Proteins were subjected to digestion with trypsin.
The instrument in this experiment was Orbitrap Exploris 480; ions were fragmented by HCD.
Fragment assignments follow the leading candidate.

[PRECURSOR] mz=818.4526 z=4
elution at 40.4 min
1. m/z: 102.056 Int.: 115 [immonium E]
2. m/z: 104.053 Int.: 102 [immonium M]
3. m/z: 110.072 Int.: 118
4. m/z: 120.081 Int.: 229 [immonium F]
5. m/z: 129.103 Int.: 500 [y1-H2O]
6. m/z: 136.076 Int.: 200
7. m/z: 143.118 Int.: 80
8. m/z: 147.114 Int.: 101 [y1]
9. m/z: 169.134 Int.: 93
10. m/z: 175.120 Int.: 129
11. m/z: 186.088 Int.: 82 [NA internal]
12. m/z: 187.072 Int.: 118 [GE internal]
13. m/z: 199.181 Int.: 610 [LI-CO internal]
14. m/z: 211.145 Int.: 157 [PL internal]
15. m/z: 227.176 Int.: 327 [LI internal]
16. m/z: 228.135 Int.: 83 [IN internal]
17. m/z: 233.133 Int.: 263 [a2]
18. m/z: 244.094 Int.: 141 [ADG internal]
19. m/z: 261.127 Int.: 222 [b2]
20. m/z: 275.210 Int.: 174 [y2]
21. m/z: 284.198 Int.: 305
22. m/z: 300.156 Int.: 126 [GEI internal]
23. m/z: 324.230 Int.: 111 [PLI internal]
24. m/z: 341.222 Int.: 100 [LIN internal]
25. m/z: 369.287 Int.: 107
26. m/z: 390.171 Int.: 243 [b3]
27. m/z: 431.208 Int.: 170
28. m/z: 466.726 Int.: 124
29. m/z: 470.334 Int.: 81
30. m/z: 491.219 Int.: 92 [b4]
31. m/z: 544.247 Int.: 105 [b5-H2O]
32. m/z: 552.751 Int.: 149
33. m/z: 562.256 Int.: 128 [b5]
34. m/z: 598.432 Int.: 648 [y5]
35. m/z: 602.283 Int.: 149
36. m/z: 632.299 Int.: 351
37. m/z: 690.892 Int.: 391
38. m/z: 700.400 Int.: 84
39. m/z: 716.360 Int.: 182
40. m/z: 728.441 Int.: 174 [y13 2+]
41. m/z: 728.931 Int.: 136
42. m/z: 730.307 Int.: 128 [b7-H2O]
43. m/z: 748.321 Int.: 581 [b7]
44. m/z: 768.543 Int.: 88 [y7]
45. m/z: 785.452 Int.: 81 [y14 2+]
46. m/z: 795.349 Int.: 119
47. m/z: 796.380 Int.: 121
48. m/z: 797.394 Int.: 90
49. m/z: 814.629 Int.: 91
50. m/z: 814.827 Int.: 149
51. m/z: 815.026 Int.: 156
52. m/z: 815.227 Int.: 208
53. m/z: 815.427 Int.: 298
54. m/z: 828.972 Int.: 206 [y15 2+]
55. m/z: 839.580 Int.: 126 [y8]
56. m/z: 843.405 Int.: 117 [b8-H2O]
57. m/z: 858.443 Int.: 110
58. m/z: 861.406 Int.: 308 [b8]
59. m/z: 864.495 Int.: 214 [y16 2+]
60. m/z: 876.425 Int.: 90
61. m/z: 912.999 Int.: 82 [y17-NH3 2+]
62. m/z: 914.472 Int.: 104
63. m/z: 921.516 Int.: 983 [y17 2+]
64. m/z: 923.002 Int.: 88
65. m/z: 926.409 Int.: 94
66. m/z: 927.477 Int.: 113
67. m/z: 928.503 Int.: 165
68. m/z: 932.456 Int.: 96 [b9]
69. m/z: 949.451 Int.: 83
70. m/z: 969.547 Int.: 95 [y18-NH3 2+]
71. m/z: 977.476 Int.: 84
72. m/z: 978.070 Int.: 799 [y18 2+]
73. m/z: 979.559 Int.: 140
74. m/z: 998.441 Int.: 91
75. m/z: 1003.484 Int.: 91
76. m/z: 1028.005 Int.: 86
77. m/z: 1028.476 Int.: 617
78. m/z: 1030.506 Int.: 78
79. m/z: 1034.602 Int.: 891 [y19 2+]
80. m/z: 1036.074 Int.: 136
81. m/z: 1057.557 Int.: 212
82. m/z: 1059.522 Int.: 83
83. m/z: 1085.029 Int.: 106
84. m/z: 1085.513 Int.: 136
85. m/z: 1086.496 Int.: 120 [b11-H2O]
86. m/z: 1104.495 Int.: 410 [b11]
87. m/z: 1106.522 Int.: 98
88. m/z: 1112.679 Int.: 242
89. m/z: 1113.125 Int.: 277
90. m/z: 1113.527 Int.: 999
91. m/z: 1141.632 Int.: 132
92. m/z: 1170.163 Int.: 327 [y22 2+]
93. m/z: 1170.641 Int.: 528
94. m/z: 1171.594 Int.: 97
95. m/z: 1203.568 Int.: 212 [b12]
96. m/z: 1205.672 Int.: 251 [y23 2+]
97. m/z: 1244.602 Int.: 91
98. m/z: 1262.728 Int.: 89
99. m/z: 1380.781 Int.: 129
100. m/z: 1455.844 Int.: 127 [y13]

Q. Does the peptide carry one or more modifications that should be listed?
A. Affirmative: oxidation on M1.

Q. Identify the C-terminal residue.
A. Lysine, symbol K.

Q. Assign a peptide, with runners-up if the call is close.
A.
- M[Oxidation]LETAGEIADGVLINASNPKDFEAAVPLIKK (high, 90%)

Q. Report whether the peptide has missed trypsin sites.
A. 2 left uncut: after K20 and K30.

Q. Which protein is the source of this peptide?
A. 5,10-methylenetetrahydromethanopterin reductase (mer, Q6M159, Methanococcus maripaludis), residues 155 to 185.

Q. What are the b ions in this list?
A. b2, b3, b4, b5, b7, b8, b9, b11 and b12.

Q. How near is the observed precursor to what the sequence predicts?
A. The calculated m/z equals 818.4377; accordingly, the error equals +18.2 ppm.